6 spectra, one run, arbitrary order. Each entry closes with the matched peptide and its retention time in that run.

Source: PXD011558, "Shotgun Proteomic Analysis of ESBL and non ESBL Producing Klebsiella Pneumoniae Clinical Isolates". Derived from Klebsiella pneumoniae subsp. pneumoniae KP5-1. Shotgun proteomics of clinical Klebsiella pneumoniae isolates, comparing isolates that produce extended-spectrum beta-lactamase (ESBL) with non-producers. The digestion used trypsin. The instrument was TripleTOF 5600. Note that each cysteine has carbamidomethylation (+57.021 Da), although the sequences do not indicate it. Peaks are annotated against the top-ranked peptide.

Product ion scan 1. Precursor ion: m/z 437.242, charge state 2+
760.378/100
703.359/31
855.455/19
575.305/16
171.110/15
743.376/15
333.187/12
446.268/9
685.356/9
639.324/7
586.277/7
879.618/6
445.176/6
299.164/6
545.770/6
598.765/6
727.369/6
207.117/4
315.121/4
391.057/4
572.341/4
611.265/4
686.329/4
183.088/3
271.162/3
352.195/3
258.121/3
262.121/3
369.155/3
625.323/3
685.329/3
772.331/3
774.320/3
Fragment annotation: 333.187 y(2) +WK, 446.268 y(3) +L, 575.305 y(4) +E, 703.359 y(5) +Q, 352.195 y(5)^2, 760.378 y(6) +G, 171.110 b(2) +LG, 299.164 b(3) +Q, 727.369 b(6) +ELW, 685.356 y(5)-H2O, 686.329 y(5)-NH3, 743.376 y(6)-NH3, 271.162 a(3), 315.121 GQE internal
Putative peptide: LGQELWK
Probability correct: 0.99
Competing matches: none found
RT (min): 25.3

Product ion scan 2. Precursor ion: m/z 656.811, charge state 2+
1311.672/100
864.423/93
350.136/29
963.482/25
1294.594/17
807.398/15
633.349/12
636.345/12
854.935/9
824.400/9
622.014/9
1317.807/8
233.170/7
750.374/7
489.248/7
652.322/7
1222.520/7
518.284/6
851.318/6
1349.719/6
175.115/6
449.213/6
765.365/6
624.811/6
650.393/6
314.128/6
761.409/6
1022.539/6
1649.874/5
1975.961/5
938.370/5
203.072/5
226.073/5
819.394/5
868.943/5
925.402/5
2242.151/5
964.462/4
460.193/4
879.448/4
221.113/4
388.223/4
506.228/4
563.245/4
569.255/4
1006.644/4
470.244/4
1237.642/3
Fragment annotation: 175.115 y(1) +R, 388.223 y(3) +VN, 636.345 y(5) +FT, 750.374 y(6) +N, 807.398 y(7) +G, 864.423 y(8) +G, 963.482 y(9) +V, 203.072 b(2) +SD, 350.136 b(3) +F, 449.213 b(4) +V, 506.228 b(5) +G, 563.245 b(6) +G, 925.402 b(9) +NFT
Putative peptide: SDFVGGNFTVNR
Probability correct: 0.99
Competing matches: none found
RT (min): 26.1

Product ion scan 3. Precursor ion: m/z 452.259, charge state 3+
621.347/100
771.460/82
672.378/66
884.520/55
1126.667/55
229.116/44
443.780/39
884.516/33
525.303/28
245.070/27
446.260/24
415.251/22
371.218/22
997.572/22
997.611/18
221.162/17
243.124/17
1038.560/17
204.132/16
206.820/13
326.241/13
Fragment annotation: 204.132 y(2) +GK, 525.303 y(5) +HAL, 672.378 y(6) +F, 771.460 y(7) +V, 884.520 y(8) +I, 997.611 y(9) +I, 1126.667 y(10) +E, 621.347 y(11)^2 +D, 229.116 b(2) +ID, 1038.560 b(9), 371.218 y(4)-NH3, 446.260 precursor-H2O^3, 326.241 IIV internal
Putative peptide: IDEIIVFHALGK
Probability correct: 0.99
Competing matches: none found
RT (min): 33.1

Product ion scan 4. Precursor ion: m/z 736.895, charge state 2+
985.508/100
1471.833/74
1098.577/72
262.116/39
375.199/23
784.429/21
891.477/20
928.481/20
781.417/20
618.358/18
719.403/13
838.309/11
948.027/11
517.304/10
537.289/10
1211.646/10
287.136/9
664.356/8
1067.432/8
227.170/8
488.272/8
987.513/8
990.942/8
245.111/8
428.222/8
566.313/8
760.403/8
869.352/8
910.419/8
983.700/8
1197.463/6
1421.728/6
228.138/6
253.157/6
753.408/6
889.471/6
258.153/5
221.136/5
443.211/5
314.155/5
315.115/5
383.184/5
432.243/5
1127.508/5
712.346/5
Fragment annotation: 517.304 y(4), 618.358 y(5) +T, 781.417 y(6) +Y, 928.481 y(7) +F, 985.508 y(8) +G, 1098.577 y(9) +L, 1211.646 y(10) +I, 262.116 b(2) +FN, 375.199 b(3) +I, 488.272 b(4) +L, 227.170 IL internal
Putative peptide: FNILGFYTQTLR
Probability correct: 0.99
Competing matches: none found
RT (min): 41.5

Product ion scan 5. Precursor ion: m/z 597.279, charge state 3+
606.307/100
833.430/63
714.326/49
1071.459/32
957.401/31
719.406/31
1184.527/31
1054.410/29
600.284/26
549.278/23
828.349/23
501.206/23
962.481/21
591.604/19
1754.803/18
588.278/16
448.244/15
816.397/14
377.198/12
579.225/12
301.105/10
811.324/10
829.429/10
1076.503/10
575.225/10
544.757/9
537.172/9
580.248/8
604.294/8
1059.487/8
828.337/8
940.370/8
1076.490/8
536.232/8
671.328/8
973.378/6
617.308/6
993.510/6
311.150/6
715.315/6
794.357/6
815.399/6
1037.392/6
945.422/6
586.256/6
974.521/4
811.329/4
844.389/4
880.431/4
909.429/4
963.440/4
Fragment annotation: 377.198 y(3) +TEK, 448.244 y(4) +A, 549.278 y(5) +T, 606.307 y(6) +G, 719.406 y(7) +L, 833.430 y(8) +N, 962.481 y(9) +E, 1076.503 y(10) +N, 501.206 b(4), 600.284 b(5) +V, 714.326 b(6) +N, 828.349 b(7) +N, 957.401 b(8) +E, 1071.459 b(9) +N, 536.232 b(9)^2, 1184.527 b(10) +L, 588.278 y(6)-H2O, 815.399 y(8)-H2O, 816.397 y(8)-NH3, 945.422 y(9)-NH3, 1059.487 y(10)-NH3, 811.329 b(7)-NH3, 940.370 b(8)-NH3, 1054.410 b(9)-NH3, 591.604 precursor-NH3^3
Putative peptide: HYAEVNNENLGTATEK
Probability correct: 0.99
Competing matches: none found
RT (min): 17.3

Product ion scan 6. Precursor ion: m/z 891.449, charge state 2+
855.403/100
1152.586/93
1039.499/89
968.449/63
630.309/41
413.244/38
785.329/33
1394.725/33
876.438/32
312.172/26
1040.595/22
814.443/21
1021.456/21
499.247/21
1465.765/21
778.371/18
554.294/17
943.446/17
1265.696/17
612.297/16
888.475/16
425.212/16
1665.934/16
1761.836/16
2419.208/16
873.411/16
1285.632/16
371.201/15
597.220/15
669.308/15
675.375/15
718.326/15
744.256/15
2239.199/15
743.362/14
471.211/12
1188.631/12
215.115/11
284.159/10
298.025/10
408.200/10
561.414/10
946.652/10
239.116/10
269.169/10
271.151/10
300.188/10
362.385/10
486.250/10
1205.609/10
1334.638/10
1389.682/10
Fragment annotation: 312.172 y(2) +HR, 554.294 y(4) +LE, 669.308 y(5) +D, 855.403 y(7) +AD, 968.449 y(8) +I, 1039.499 y(9) +A, 1152.586 y(10) +L, 1265.696 y(11) +L, 1394.725 y(12) +E, 1465.765 y(13) +A, 630.309 b(6), 743.362 b(7) +L, 814.443 b(8) +A, 612.297 b(6)-H2O
Putative peptide: STQAELLAIADDLEHR
Probability correct: 0.99
Competing matches: none found
RT (min): 37.6